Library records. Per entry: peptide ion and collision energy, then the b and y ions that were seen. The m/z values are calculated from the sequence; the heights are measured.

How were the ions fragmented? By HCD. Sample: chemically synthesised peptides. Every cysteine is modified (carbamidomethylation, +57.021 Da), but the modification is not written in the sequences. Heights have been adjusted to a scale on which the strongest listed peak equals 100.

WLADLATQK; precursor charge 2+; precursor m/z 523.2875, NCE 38
- 147.113 : 42 <y1>
- 275.171 : 29 <y2>
- 376.219 : 64 <y3>
- 447.256 : 37 <y4>
- 560.340 : 40 <y5>
- 675.367 : 30 <y6>
- 746.404 : 100 <y7>
- 859.488 : 35 <y8>

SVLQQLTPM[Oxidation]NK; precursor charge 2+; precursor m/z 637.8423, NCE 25
- 147.113 : 3 <y1>
- 187.108 : 32 <b2>
- 261.156 : 6 <y2>
- 300.192 : 18 <b3>
- 408.191 : 4 <y3>
- 424.221 : 3 <y7++>
- 428.250 : 12 <b4>
- 488.250 : 12 <y8++>
- 505.244 : 100 <y4>
- 544.792 : 38 <y9++>
- 556.309 : 16 <b5>
- 594.326 : 2 <y10++>
- 606.292 : 65 <y5>
- 669.393 : 14 <b6>
- 719.376 : 41 <y6>
- 770.441 : 16 <b7>
- 847.434 : 52 <y7>
- 975.493 : 26 <y8>
- 1014.529 : 1 <b9>
- 1088.577 : 18 <y9>
- 1128.572 : 1 <b10>

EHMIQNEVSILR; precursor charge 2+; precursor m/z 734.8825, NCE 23
- 175.119 : 23 <y1>
- 267.109 : 78 <b2>
- 398.149 : 55 <b3>
- 488.319 : 26 <y4>
- 511.233 : 23 <b4>
- 830.473 : 49 <y7>
- 958.532 : 76 <y8>
- 981.446 : 22 <b8>
- 1071.616 : 42 <y9>
- 1202.656 : 100 <y10>

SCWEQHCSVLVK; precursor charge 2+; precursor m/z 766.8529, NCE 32
- 147.113 : 86 <y1>
- 246.181 : 64 <y2>
- 248.070 : 100 <b2>
- 359.265 : 28 <y3>
- 434.149 : 18 <b3>
- 538.190 : 17 <b8++>
- 563.192 : 19 <b4>
- 587.724 : 28 <b9++>
- 643.322 : 52 <y10++>
- 705.396 : 28 <y6>
- 723.337 : 27 <y11++>
- 842.455 : 54 <y7>
- 970.514 : 32 <y8>
- 1075.372 : 26 <b8>
- 1099.556 : 47 <y9>
- 1174.440 : 51 <b9>
- 1285.636 : 31 <y10>
- 1287.525 : 54 <b10>
- 1386.593 : 17 <b11>

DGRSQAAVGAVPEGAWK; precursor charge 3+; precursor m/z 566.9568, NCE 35
- 147.113 : 42 <y1>
- 173.056 : 3 <b2>
- 272.627 : 1 <b5++>
- 308.146 : 9 <b6++>
- 329.157 : 2 <b3>
- 333.192 : 19 <y2>
- 343.664 : 17 <b7++>
- 344.177 : 46 <y6++>
- 393.199 : 8 <b8++>
- 393.711 : 6 <y7++>
- 404.229 : 4 <y3>
- 416.189 : 2 <b4>
- 421.709 : 23 <b9++>
- 429.229 : 1 <y8++>
- 457.228 : 6 <b10++>
- 461.251 : 19 <y4>
- 507.274 : 1 <y10++>
- 544.247 : 6 <b5>
- 555.289 : 1 <b12++>
- 590.293 : 8 <y5>
- 615.284 : 20 <b6>
- 686.322 : 49 <b7>
- 687.346 : 100 <y6>
- 785.390 : 9 <b8>
- 786.414 : 11 <y7>
- 792.418 : 1 <y16++>
- 842.411 : 17 <b9>
- 857.452 : 4 <y8>
- 913.449 : 26 <b10>
- 914.473 : 25 <y9>
- 1012.517 : 3 <b11>
- 1013.541 : 4 <y10>

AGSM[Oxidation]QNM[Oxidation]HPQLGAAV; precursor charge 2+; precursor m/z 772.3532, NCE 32
- 118.086 : 27 <y1>
- 129.066 : 24 <b2>
- 189.123 : 100 <y2>
- 216.098 : 32 <b3>
- 260.160 : 10 <y3>
- 317.182 : 11 <y4>
- 363.133 : 36 <b4>
- 430.266 : 19 <y5>
- 445.168 : 7 <b8++>
- 491.192 : 16 <b5>
- 493.695 : 21 <b9++>
- 557.724 : 65 <b10++>
- 558.325 : 4 <y6>
- 614.266 : 44 <b11++>
- 642.777 : 67 <b12++>
- 655.377 : 52 <y7>
- 664.808 : 18 <y12++>
- 678.295 : 51 <b13++>
- 713.814 : 17 <b14++>
- 752.270 : 8 <b7>
- 792.436 : 13 <y8>
- 889.329 : 37 <b8>
- 939.472 : 10 <y9>
- 1053.515 : 17 <y10>
- 1114.440 : 13 <b10>
- 1181.573 : 9 <y11>
- 1227.525 : 12 <b11>
- 1284.546 : 7 <b12>
- 1355.583 : 5 <b13>
- 1426.620 : 2 <b14>

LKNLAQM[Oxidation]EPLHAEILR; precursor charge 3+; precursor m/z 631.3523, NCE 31
- 175.119 : 64 <y1>
- 242.186 : 48 <b2>
- 356.229 : 37 <b3>
- 369.716 : 44 <y6++>
- 401.287 : 7 <y3>
- 474.785 : 24 <y8++>
- 530.330 : 27 <y4>
- 601.367 : 68 <y5>
- 612.824 : 22 <y10++>
- 712.372 : 100 <y12++>
- 738.426 : 50 <y6>
- 768.914 : 33 <y13++>
- 825.935 : 81 <y14++>
- 859.469 : 9 <b15++>
- 948.562 : 96 <y8>
- 1077.605 : 27 <y9>
- 1224.641 : 8 <y10>

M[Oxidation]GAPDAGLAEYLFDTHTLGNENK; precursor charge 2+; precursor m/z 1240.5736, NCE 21
- 276.101 : 10 <b3>
- 559.218 : 12 <b6>
- 561.263 : 10 <y5>
- 729.324 : 12 <b8>
- 775.394 : 12 <y7>
- 800.361 : 9 <b9>
- 996.987 : 42 <y18++>
- 1013.501 : 33 <y9>
- 1103.027 : 100 <y20++>
- 1128.528 : 10 <y10>
- 1138.545 : 56 <y21++>
- 1167.521 : 30 <b22++>
- 1205.551 : 16 <b12>
- 1275.596 : 18 <y11>
- 1467.646 : 32 <b14>
- 1551.744 : 11 <y13>
- 1680.786 : 15 <y14>
- 1705.753 : 14 <b16>
- 1751.823 : 17 <y15>
- 1919.884 : 14 <b18>
- 1921.929 : 12 <y17>
- 1992.966 : 20 <y18>

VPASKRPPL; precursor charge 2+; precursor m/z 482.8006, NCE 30
- 197.128 : 4 <b2>
- 229.155 : 1 <y2>
- 268.166 : 1 <b3>
- 305.705 : 1 <y5++>
- 326.207 : 3 <y3>
- 349.221 : 2 <y6++>
- 355.198 : 1 <b4>
- 384.740 : 5 <y7++>
- 417.253 : 1 <b8++>
- 433.266 : 100 <y8++>
- 482.309 : 2 <y4>
- 610.404 : 3 <y5>
- 639.394 : 1 <b6>
- 697.436 : 11 <y6>
- 768.473 : 18 <y7>
- 865.525 : 6 <y8>